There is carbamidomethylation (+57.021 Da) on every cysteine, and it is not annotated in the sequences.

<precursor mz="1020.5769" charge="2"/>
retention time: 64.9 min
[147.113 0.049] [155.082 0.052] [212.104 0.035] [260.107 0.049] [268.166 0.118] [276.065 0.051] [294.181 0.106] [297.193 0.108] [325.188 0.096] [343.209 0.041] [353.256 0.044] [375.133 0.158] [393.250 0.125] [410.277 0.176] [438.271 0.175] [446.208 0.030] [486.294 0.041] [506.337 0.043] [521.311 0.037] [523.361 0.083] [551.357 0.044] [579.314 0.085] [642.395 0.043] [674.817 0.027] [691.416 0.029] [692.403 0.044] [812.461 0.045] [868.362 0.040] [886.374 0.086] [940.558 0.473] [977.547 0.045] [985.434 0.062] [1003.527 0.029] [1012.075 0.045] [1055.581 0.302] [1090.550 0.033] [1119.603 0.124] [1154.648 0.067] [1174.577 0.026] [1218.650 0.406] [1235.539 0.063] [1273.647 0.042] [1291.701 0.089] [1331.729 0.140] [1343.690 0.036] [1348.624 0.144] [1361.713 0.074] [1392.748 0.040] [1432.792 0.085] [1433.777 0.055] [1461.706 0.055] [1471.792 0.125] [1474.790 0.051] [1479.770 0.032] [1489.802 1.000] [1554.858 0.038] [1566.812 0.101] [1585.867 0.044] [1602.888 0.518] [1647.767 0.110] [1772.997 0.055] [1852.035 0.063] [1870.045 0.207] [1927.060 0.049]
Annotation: y1+ = 147.113; internal GP = 155.082; internal GPG = 212.104; b3+ = 268.166; a4+ = 297.193; b4+ = 325.188; a5+ = 410.277; b5+ = 438.271; y4+ = 486.294; a6+ = 523.361; b6+ = 551.357; y5+ = 642.395; b8-H2O+ = 691.416; y8+ = 940.558; p-NH3++ = 1012.075; y9+ = 1055.581; y10+ = 1218.650; y11+ = 1331.729; y12+ = 1432.792; y13-H2O+ = 1471.792; y13+ = 1489.802; b15+ = 1554.858; y14-NH3+ = 1585.867; y14+ = 1602.888; y16+ = 1772.997; y17-H2O+ = 1852.035; y17+ = 1870.045; y18+ = 1927.060
What it could be: {"LGPGLIGTIYDGIQRPLEK": "99%"}
Formula: C93H154N24O27; Intensity explained: 67%; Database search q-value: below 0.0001; Source protein: V-type ATP synthase alpha chain (atpA, A0A0B7GUZ0); Order not fixed by the main ion series: G12-Q14, P16-E18
Likely also present: VCDVSSTHVSYLIADVFK, charge 2, m/z 1020.51; its peaks: b2+ = 260.107; y2+ = 294.181; b3+ = 375.133; y3+ = 393.250; y5+ = 579.314; y6+ = 692.403; b8+ = 886.374; y10+ = 1154.648; b11+ = 1235.539; y11+ = 1291.701; b12+ = 1348.624; y12+ = 1392.748; b13+ = 1461.706; y14+ = 1566.812; b15+ = 1647.767

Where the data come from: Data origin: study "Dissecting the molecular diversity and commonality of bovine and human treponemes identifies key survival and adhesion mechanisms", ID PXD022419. Conditions of this sample: organism: Treponema phagedenis; material: cell pellet. Protein digestion was performed with trypsin. Data were collected on Q Exactive.